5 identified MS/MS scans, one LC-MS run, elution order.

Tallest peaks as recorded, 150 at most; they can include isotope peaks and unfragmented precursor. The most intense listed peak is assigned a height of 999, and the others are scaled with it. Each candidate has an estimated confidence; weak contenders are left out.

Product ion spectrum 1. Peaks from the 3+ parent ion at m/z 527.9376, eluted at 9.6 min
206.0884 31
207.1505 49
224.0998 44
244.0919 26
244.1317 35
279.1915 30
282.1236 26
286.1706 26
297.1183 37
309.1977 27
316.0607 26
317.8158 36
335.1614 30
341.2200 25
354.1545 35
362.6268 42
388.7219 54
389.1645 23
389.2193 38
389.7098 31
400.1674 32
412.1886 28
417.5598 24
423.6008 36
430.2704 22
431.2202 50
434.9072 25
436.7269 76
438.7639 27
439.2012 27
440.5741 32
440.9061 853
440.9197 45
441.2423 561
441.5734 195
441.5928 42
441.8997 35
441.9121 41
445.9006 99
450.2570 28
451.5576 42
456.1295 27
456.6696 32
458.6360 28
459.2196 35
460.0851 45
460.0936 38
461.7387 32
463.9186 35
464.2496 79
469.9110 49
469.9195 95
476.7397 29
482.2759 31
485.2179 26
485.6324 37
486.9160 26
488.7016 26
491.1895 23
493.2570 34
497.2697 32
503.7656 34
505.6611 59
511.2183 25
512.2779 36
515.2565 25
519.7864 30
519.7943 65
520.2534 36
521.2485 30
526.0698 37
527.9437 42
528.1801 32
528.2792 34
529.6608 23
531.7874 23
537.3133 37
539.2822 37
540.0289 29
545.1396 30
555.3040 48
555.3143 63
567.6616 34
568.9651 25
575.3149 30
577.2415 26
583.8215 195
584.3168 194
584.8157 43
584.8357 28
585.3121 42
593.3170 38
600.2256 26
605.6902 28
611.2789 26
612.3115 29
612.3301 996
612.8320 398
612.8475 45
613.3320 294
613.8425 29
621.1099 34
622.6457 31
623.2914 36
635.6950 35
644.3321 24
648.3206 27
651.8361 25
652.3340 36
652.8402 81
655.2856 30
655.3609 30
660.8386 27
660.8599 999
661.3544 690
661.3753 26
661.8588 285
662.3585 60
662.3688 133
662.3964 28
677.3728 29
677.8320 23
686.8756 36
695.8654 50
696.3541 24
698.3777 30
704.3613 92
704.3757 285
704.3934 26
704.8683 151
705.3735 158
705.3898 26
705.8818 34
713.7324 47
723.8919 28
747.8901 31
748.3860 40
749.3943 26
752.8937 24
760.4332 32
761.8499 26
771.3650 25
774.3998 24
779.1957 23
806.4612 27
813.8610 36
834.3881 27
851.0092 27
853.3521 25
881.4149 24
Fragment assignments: {"388.7219": "y7^2+", "519.7864": "y9^2+", "555.3040": "y10^2+", "583.8215": "y11^2+", "612.3301": "y12^2+", "660.8599": "y13^2+", "440.9061": "y13^3+", "704.3757": "y14^2+", "469.9195": "y14^3+", "747.8901": "y15^2+", "704.3613": "b15^2+", "575.3149": "y11-17^2+", "652.3340": "y13-17^2+", "695.8654": "y14-17^2+", "244.0919": "b3-18", "527.9437": "precursor^3+", "441.2423": "y13^3+ M+1", "441.5734": "y13^3+ M+2", "441.9121": "y13^3+ M+3", "528.2792": "precursor^3+ M+1", "612.8320": "y12^2+ M+1", "613.3320": "y12^2+ M+2", "704.8683": "b15^2+ M+1", "705.3735": "b15^2+ M+2", "748.3860": "y15^2+ M+1"}
Possible sequences:
1. SSSPGGAYVTRSSAVR, probability 99%
Molecular formula: C65H108N22O24
Precursor error: +0.2 ppm

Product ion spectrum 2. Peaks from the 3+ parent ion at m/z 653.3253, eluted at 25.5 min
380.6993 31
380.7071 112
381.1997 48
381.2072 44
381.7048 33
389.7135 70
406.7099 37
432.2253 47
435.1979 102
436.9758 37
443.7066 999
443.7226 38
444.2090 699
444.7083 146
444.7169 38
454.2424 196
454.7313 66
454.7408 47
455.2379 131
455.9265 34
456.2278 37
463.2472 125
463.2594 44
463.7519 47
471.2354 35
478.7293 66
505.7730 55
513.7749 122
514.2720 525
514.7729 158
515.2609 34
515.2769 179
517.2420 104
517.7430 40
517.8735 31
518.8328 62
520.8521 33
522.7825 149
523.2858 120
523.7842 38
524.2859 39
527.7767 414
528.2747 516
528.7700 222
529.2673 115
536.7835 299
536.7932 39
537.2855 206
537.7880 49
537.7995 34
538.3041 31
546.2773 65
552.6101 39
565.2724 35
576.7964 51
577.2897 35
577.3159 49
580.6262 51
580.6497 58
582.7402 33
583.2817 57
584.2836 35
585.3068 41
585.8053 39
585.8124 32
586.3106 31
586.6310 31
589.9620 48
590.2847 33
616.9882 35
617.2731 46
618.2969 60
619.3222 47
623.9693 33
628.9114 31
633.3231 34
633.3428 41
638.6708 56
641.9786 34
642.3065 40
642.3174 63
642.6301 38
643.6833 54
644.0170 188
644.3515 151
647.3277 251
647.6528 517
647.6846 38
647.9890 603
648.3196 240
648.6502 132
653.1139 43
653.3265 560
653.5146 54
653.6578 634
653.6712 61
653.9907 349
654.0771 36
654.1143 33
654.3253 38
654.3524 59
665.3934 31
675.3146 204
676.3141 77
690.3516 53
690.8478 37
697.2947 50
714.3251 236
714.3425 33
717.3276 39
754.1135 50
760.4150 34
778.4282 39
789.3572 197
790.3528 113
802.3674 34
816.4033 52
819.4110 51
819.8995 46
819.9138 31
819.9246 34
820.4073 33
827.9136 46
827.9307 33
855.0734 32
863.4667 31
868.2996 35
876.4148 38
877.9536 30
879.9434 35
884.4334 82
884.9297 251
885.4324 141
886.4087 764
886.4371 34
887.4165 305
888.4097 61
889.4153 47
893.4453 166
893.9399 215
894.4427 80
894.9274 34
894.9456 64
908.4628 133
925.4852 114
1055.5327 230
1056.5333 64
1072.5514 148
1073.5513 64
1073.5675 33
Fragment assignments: {"618.2969": "y6", "675.3146": "y7", "789.3572": "y8", "886.4087": "y9", "443.7066": "y9^2+", "517.2420": "y10^2+", "778.4282": "b7", "389.7135": "b7^2+", "925.4852": "b8", "463.2472": "b8^2+", "1072.5514": "b9", "536.7835": "b9^2+", "585.3068": "b10^2+", "642.3174": "b11^2+", "827.9136": "b15^2+", "893.4453": "b16^2+", "435.1979": "y9-17^2+", "760.4150": "b7-18", "380.7071": "b7-18^2+", "381.1997": "b7-17^2+", "908.4628": "b8-17", "454.2424": "b8-18^2+", "454.7313": "b8-17^2+", "1055.5327": "b9-17", "527.7767": "b9-18^2+", "528.2747": "b9-17^2+", "576.7964": "b10-17^2+", "633.3231": "b11-18^2+", "690.3516": "b13-18^2+", "819.4110": "b15-17^2+", "884.4334": "b16-18^2+", "884.9297": "b16-17^2+", "647.3277": "precursor-18^3+", "647.6528": "precursor-17^3+", "653.3265": "precursor^3+", "583.2817": "int(PNGGKE)", "381.2072": "b7-18^2+ M+1", "381.7048": "b7-17^2+ M+1", "444.2090": "y9^2+ M+1", "444.7083": "y9^2+ M+2", "454.7408": "b8-18^2+ M+1", "463.7519": "b8^2+ M+1", "517.7430": "y10^2+ M+1", "537.2855": "b9^2+ M+1", "537.7880": "b9^2+ M+2", "584.2836": "int(PNGGKE) M+1", "585.8053": "b10^2+ M+1", "585.8124": "b10^2+ M+1", "586.3106": "b10^2+ M+2", "647.9890": "precursor-17^3+ M+1", "648.3196": "precursor-17^3+ M+2", "648.6502": "precursor-17^3+ M+3", "653.6578": "precursor^3+ M+1", "653.9907": "precursor^3+ M+2", "654.3253": "precursor^3+ M+3", "676.3141": "y7 M+1", "690.8478": "b13-18^2+ M+1", "819.9138": "b15-17^2+ M+1", "885.4324": "b16-17^2+ M+1", "887.4165": "y9 M+1", "893.9399": "b16^2+ M+1", "894.4427": "b16^2+ M+2", "894.9456": "b16^2+ M+3", "1056.5333": "b9-17 M+1", "1073.5513": "b9 M+1"}
Possible sequences:
1. QKVGHLDFFPNGGKEMPG, probability 90%
Molecular formula: C88H132N24O25S
Precursor error: +1.3 ppm

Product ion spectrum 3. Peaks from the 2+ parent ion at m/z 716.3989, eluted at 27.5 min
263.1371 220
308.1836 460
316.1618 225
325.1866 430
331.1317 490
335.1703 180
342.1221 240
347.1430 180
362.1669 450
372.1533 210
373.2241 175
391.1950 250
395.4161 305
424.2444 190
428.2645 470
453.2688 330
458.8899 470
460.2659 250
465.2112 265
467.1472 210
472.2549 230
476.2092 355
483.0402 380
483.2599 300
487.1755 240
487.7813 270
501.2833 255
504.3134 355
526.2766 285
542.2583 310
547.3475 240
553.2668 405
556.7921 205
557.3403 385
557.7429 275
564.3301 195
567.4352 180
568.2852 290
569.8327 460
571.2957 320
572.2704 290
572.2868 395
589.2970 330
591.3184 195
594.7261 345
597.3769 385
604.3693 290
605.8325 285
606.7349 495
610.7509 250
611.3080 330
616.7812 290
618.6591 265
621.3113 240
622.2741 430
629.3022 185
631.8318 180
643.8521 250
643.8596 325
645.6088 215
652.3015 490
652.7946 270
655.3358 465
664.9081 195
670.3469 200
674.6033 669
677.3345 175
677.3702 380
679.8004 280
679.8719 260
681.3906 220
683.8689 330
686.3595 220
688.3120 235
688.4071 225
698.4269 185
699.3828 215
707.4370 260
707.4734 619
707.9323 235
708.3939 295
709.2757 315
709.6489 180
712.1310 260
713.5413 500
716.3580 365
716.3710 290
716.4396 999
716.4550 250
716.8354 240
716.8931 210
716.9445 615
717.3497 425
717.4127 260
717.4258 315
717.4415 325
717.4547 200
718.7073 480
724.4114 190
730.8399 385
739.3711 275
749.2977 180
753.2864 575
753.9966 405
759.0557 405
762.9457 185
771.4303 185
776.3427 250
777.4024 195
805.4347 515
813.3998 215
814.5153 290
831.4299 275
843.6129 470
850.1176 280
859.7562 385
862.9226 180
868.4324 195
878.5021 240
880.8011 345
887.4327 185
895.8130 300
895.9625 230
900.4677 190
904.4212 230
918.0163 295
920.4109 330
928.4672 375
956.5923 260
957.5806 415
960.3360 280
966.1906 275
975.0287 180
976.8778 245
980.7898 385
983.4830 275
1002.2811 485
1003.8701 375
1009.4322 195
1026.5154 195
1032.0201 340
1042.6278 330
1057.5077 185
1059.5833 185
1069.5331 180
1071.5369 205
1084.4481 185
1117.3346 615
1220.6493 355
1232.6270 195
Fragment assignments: {"362.1669": "y3", "476.2092": "y4", "589.2970": "y5", "831.4299": "y7", "928.4672": "y8", "504.3134": "b4", "956.5923": "b8", "572.2704": "y5-17", "813.3998": "y7-18"}
Possible sequences:
1. LVKYPELLNTNQ, probability 90%
Molecular formula: C65H106N16O20
Precursor error: +4.4 ppm

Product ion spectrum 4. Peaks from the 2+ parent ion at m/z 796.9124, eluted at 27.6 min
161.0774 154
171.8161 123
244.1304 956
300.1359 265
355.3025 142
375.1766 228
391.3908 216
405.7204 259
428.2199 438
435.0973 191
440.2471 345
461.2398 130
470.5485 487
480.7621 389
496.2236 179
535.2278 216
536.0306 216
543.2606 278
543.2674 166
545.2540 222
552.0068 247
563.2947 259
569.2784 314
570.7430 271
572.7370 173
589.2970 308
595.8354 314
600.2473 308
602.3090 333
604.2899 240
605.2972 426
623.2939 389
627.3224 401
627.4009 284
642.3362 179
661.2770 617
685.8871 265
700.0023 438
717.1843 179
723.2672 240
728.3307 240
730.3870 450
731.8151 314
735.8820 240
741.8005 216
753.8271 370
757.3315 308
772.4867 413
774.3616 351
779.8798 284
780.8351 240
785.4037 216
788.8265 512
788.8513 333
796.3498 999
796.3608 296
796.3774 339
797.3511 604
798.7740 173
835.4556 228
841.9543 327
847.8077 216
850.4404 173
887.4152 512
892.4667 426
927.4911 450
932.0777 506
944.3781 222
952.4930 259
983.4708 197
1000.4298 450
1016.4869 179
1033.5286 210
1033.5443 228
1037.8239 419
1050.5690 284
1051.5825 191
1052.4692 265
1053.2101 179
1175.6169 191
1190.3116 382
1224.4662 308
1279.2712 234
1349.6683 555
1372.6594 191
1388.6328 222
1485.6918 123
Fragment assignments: {"244.1304": "y2", "375.1766": "y3", "543.2606": "y5", "642.3362": "y6", "927.4911": "y9", "569.2784": "b6", "850.4404": "b9", "1050.5690": "b11", "1349.6683": "b14"}
Possible sequences:
1. SSVGHTPIATVPAMPQ, probability 90%
Molecular formula: C69H113N19O22S
Precursor error: +4.7 ppm

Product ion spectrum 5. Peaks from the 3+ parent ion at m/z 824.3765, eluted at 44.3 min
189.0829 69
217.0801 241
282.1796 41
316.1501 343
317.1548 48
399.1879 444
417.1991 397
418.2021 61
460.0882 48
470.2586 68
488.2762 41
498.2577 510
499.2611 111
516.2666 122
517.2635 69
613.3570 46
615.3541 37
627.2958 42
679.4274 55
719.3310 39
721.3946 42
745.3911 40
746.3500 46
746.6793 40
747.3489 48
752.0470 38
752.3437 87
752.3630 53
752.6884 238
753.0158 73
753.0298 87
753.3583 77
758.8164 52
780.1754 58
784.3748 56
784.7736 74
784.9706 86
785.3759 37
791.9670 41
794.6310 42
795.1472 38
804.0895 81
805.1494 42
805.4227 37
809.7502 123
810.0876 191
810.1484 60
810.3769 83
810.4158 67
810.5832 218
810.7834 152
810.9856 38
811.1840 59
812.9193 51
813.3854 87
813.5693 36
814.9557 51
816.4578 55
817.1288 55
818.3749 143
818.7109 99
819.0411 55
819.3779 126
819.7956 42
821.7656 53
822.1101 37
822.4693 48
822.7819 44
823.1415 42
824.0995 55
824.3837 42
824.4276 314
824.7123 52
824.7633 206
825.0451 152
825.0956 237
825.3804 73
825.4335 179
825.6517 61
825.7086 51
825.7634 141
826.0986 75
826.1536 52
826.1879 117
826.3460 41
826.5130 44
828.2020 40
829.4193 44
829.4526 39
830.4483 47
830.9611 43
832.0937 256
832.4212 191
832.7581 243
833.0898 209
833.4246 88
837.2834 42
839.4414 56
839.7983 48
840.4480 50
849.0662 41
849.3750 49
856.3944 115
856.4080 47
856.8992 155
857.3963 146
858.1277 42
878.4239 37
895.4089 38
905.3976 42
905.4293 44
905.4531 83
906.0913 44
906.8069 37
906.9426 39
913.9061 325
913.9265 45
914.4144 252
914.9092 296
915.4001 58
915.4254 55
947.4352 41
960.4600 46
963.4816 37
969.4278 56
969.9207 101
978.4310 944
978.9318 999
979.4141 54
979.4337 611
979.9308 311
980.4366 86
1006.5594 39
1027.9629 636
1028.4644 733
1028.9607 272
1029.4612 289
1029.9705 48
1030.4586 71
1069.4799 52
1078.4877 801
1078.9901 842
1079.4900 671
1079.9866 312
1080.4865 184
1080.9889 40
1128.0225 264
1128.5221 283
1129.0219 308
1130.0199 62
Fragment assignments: {"784.3748": "y13^2+", "856.3944": "y15^2+", "913.9061": "y16^2+", "978.4310": "y17^2+", "1027.9629": "y18^2+", "1078.4877": "y19^2+", "719.3310": "y19^3+", "1128.0225": "y20^2+", "217.0801": "b2", "316.1501": "b3", "417.1991": "b4", "516.2666": "b5", "905.3976": "y16-17^2+", "969.4278": "y17-18^2+", "969.9207": "y17-17^2+", "1069.4799": "y19-18^2+", "399.1879": "b4-18", "498.2577": "b5-18", "627.2958": "b6-18", "818.3749": "precursor-18^3+", "317.1548": "b3 M+1", "418.2021": "b4 M+1", "499.2611": "b5-18 M+1", "818.7109": "precursor-18^3+ M+1", "819.0411": "precursor-18^3+ M+2", "819.3779": "precursor-18^3+ M+3", "856.8992": "y15^2+ M+1", "857.3963": "y15^2+ M+2", "914.4144": "y16^2+ M+1", "914.9092": "y16^2+ M+2", "978.9318": "y17^2+ M+1", "979.4337": "y17^2+ M+2", "979.9308": "y17^2+ M+3", "1028.4644": "y18^2+ M+1", "1028.9607": "y18^2+ M+2", "1029.4612": "y18^2+ M+3", "1078.9901": "y19^2+ M+1", "1079.4900": "y19^2+ M+2", "1079.9866": "y19^2+ M+3", "1128.5221": "y20^2+ M+1", "1129.0219": "y20^2+ M+2"}
Possible sequences:
1. SEVTVEDSGESLEDLMARMKNM, probability 90%
Molecular formula: C99H167N27O40S3
Precursor error: +2.1 ppm

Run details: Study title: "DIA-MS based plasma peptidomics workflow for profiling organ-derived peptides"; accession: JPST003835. The sample was obtained from Mus musculus. The sample: material: pancreas; extract: endogenous peptide extract. Enzyme: none (no digestion step). Spectra were acquired on timsTOF HT.